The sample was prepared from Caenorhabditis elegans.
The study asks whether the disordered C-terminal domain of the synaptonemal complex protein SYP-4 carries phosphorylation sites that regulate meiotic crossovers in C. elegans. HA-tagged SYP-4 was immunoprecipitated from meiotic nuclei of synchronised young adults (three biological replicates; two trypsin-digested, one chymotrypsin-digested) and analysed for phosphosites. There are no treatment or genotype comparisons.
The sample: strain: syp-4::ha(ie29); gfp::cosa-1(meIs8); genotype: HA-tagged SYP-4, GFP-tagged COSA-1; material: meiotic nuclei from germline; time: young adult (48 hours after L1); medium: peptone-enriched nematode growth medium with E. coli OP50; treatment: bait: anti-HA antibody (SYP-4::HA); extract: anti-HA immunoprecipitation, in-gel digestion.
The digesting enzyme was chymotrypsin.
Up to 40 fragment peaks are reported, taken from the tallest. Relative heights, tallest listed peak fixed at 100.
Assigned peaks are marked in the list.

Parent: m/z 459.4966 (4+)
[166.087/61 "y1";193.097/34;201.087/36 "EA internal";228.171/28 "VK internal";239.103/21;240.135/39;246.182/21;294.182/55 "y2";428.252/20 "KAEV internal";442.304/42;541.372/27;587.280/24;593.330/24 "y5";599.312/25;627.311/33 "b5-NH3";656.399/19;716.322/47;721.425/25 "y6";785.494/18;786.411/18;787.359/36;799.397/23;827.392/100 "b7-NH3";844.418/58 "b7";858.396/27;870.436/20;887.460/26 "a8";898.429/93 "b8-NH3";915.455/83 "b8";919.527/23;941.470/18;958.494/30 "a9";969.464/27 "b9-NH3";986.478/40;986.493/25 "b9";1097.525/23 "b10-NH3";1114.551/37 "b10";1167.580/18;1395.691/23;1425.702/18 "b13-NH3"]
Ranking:
* KTREEAEAAQKAEVKF | very likely
Mods: none
Molecular formula: C79H131N23O27
Theoretical neutral mass: 1833.9585 Da
Share of listed intensity explained: 59%
Backbone bonds with an ion: 7 of 15
Protein's organism: Caenorhabditis elegans
Order taken from the database: K1-E7, A12-V14